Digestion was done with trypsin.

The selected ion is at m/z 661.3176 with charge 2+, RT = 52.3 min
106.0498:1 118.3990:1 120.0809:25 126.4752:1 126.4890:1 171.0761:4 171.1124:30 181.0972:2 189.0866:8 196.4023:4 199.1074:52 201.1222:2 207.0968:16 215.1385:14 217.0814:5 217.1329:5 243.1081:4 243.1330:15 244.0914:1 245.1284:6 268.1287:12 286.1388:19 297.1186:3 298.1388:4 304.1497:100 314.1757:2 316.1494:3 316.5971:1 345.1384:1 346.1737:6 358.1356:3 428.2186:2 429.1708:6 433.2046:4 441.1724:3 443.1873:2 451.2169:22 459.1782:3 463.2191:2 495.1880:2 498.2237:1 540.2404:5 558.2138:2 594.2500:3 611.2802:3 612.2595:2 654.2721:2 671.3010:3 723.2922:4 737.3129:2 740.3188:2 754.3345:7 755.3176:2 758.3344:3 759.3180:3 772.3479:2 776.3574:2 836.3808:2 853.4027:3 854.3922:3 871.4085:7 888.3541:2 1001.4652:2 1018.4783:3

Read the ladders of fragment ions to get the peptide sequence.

A neutral mass of 1320.621 Da follows from the precursor at m/z 661.3176 with charge 2+.

y ladder as read from the C-terminus, with water plus a proton (19.018) as the base:
y1 106.0498: +87.0320 = S
y2 207.0968: +101.0470 = T
y3 304.1497: +97.0529 = P
y4 451.2169: +147.0672 = F
The whole peptide (MH+) lies 870.41 above the last y ion, matching a stretch that the mass alone does not identify

b ladder from the N-terminus, baseline proton = 1.007:
b2 243.1330: +242.1257 = tentatively E + L/I, or K + N, order unknown
b3 314.1757: +71.0427 = A
b4 428.2186: +114.0429 = N
b6 671.3010: +243.0824 = tentatively D + Q, or E + N, or G + W, order unknown
b7 772.3479: +101.0469 = T
b8 871.4085: +99.0606 = V
b9 1018.4783: +147.0698 = F
MH+ less water exceeds the last b ion by 285.14, corresponding to tentatively E + R, or V + W, order unknown

That gives (242.1257 Da)AN(243.0824 Da)TVFPTS; these steps do not settle the rest.

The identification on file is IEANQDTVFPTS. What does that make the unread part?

IE accounts for the 242.1257 gap (calc. 242.127).
QD accounts for the 243.0824 gap (calc. 243.086).
Its calculated mass is 1320.620 Da, and the precursor gives 1320.621.

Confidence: 99%
Fragment matches:
- 106.0498: y(1)
- 120.0809: imm(F)
- 171.1124: internal-PT-CO
- 181.0972: internal-PT-H2O
- 189.0866: y(2)-H2O
- 199.1074: internal-PT
- 201.1222: internal-TV
- 207.0968: y(2)
- 215.1385: a(2)
- 217.0814: internal-DT
- 217.1329: internal-FP-CO
- 243.1081: internal-NQ
- 243.1330: b(2)
- 244.0914: internal-QD
- 245.1284: internal-FP
- 286.1388: y(3)-H2O
- 298.1388: internal-DTV-H2O
- 304.1497: y(3)
- 314.1757: b(3)
- 316.1494: internal-DTV
- 345.1384: internal-QDT
- 346.1737: internal-FPT
- 358.1356: internal-NQD
- 428.2186: b(4)
- 429.1708: internal-ANQD
- 433.2046: y(4)-H2O
- 443.1873: internal-EANQ
- 451.2169: y(4)
- 463.2191: internal-DTVF
- 654.2721: b(6)-NH3
- 671.3010: b(6)
- 754.3345: b(7)-H2O
- 755.3176: b(7)-NH3
- 772.3479: b(7)
- 853.4027: b(8)-H2O
- 854.3922: b(8)-NH3
- 871.4085: b(8)
- 1001.4652: b(9)-NH3
- 1018.4783: b(9)